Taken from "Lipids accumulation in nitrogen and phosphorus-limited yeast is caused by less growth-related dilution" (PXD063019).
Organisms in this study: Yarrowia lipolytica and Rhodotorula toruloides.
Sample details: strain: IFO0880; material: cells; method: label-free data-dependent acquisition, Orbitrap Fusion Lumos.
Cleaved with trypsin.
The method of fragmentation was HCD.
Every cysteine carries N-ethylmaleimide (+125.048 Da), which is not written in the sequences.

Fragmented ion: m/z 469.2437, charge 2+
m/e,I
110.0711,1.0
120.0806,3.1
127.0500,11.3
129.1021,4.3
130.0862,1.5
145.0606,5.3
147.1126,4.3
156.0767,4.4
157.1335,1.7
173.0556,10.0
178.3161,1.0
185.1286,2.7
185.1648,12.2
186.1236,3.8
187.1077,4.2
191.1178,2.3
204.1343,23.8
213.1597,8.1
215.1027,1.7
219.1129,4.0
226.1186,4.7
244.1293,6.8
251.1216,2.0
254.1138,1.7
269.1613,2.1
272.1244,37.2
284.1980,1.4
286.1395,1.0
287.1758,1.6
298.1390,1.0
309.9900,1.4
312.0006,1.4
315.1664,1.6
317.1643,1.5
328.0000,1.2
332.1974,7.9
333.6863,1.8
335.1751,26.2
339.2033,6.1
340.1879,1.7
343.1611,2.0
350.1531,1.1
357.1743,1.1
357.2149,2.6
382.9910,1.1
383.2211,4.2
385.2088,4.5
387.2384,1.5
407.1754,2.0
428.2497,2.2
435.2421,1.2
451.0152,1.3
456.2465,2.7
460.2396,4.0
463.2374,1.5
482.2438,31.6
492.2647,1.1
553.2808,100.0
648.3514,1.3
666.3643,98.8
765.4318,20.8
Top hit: GDVLAFMGK (0.99)
PTMs: none
Precursor error: -1.1 ppm
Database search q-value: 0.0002
Neutral mass: 936.473 Da
Residues whose order the peaks leave open: G1-D2
Identified fragments:
mz,ion
120.0806,imm. F
129.1021,y(1)-H2O+
130.0862,y(1)-NH3+
145.0606,a(2)+
147.1126,y(1)+
157.1335,internal LA-CO
173.0556,b(2)+
185.1286,internal LA
185.1648,internal VL-CO
186.1236,y(2)-H2O+
187.1077,y(2)-NH3+
191.1178,internal AF-CO
204.1343,y(2)+
213.1597,internal VL
215.1027,internal DV
219.1129,internal AF
244.1293,a(3)+
254.1138,b(3)-H2O+
272.1244,b(3)+
284.1980,internal VLA
317.1643,y(3)-H2O+
332.1974,internal LAF
333.6863,y(6)++
335.1751,y(3)+
350.1531,internal AFM
357.2149,a(4)+
383.2211,y(7)++
385.2088,b(4)+
407.1754,internal AFMG
428.2497,a(5)+
456.2465,b(5)+
460.2396,parent-H2O++
463.2374,internal LAFM
482.2438,y(4)+
553.2808,y(5)+
666.3643,y(6)+
765.4318,y(7)+